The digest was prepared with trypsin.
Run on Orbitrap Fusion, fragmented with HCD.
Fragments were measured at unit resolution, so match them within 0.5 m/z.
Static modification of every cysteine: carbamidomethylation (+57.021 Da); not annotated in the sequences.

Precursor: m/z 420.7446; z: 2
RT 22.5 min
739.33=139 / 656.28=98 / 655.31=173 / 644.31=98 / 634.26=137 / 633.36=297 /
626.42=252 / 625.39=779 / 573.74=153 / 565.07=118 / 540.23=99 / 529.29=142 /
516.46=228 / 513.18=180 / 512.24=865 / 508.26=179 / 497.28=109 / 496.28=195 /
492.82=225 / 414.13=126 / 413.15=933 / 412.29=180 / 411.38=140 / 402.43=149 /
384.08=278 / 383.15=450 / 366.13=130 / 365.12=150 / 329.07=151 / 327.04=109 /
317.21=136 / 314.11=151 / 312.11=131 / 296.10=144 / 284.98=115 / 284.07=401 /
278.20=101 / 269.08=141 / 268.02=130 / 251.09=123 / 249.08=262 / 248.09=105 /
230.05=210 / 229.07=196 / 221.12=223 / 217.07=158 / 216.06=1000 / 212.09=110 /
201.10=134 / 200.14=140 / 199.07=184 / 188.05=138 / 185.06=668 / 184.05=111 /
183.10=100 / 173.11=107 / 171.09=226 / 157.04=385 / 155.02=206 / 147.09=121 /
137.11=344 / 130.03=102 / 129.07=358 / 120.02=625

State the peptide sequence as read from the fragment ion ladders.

The neutral mass is 839.475 Da for the 2+ precursor at m/z 420.7446.

Reading from the C-terminal end, the y series starts at water plus a proton (19.018):
y? 185.06: +166.04 = a stretch of undetermined residues
y? 314.11: +129.05 = E
y? 413.15: +99.04 = V
y? 512.24: +99.09 = V
y? 625.39: +113.15 = L/I
y? 739.33: +113.94 = N
What remains between the final y ion and the whole peptide (MH+)? 101.15 = T

b ions read from the N-terminal end; the starting point is a proton (1.007):
b2 216.06: +215.05 = perhaps K/Q + S, or N + T (order unknown)
b3 329.07: +113.01 = L/I

These singly charged ions give only part of the sequence: TNLVVE(166.04 Da). Any L could be I.

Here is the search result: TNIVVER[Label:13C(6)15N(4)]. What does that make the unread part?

The gap of 166.04 is R[Label:13C(6)15N(4)], calculated 166.109.
Its calculated mass is 839.474 Da, and the precursor gives 839.475.

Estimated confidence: 99%
Fragment matches: y(1) 185.06; y(2) 314.11; y(3) 413.15; y(4) 512.24; y(5) 625.39; y(6) 739.33; b(2) 216.06; b(3) 329.07; y(2)-H2O 296.10; b(2)-NH3 199.07; b(3)-NH3 312.11; a(2) 188.05; y(3) 13C 414.13; y(4) 13C 513.18; y(5) 13C 626.42